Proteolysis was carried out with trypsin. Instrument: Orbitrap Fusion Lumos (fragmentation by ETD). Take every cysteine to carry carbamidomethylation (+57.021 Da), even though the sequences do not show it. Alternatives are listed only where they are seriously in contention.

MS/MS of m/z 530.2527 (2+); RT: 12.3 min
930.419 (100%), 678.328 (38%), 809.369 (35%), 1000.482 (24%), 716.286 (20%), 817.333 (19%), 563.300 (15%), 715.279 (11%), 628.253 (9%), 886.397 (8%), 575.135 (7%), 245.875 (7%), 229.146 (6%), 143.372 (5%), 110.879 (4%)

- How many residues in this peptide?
  9 residues long.

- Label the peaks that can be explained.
  z5 at 563.300, z6 at 678.328, z7 at 809.369, c6 at 716.286, c7 at 817.333, c8 at 930.419, c6-H at 715.279

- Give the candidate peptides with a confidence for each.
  {"HPMDMSTIK": 0.99}